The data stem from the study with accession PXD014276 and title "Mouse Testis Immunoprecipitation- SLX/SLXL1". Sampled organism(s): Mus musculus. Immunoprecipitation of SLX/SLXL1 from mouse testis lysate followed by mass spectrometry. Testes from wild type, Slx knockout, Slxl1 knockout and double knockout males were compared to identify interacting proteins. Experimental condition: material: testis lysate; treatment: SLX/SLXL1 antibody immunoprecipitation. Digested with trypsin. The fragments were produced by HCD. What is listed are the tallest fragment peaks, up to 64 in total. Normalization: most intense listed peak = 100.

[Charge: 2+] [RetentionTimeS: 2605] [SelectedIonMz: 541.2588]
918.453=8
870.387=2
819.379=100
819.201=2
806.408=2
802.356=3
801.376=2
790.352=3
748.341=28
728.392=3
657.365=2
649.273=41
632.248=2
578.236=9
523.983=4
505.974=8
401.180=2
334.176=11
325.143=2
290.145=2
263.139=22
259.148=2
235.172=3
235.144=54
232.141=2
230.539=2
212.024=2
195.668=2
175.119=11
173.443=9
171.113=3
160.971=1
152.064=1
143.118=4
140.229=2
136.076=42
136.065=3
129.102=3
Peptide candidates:
1. YVAVAC[Carbamidomethyl]QDR, 0.99
Elemental formula: C45H72N14O15S; Calculated monoisotopic mass: 1080.5022 Da; Bond coverage: 7 of 8; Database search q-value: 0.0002; Species: Mus musculus
Identified fragments: immonium Y 136.076 | int(VA-CO) 143.118 | int(VA) 171.113 | y(1)+ 175.119 | a(2)+ 235.144 | b(2)+ 263.139 | y(2)+ 290.145 | y(5)++ 325.143 | b(3)+ 334.176 | y(3)-NH3+ 401.180 | y(4)+ 578.236 | y(5)-NH3+ 632.248 | y(5)+ 649.273 | y(6)+ 748.341 | y(7)-H2O+ 801.376 | y(7)-NH3+ 802.356 | y(7)+ 819.379 | y(8)+ 918.453